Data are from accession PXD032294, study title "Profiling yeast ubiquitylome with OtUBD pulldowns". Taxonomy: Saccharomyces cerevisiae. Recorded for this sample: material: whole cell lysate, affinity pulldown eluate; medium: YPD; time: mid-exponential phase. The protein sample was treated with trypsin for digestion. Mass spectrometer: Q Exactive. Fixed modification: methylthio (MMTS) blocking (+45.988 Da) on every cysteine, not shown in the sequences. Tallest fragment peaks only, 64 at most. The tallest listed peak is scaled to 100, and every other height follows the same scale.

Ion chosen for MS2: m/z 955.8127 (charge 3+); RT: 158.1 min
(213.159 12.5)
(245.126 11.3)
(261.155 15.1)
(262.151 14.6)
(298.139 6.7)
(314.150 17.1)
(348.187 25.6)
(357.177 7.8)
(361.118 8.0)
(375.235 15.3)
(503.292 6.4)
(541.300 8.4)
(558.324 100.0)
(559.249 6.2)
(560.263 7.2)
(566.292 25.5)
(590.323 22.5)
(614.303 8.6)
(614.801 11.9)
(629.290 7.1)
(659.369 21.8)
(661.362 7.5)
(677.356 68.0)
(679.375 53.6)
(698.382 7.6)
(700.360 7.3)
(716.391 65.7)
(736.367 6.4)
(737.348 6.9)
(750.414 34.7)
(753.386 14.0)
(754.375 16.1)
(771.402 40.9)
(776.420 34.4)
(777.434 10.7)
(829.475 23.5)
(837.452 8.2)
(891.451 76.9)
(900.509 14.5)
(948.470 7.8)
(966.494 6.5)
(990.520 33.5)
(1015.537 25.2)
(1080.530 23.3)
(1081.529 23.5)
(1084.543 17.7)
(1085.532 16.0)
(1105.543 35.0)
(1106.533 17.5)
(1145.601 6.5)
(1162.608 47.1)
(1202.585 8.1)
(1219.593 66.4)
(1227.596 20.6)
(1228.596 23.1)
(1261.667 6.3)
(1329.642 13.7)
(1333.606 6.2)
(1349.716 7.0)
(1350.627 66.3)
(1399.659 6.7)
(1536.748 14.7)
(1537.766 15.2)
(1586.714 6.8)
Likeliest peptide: HSIDLIASENFTSTSVFDALGTPLSNK at M+1
How sure: 0.60
Not ruled out: none
Neutral mass: 2864.416 Da (M+1 peak)
Marked peaks: y(2) (261.155), y(3) (348.187), internal DALG (357.177), y(5)-NH3 (541.300), y(5) (558.324), b(5) (566.292), b(11)²⁺ (614.303), b(11)²⁺ isotope (614.801), y(6) (659.369), b(6)-H2O (661.362), b(6) (679.375), y(7)-H2O (698.382), y(7) (716.391), b(7) (750.414), y(8) (829.475), b(8) (837.452), y(9) (900.509), b(9)-H2O (948.470), b(9) (966.494), y(10) (1015.537), b(10) (1080.530), b(10) isotope (1081.529), y(11) (1162.608), b(23)²⁺ (1202.585), b(11) (1227.596), b(11) isotope (1228.596), y(12) (1261.667)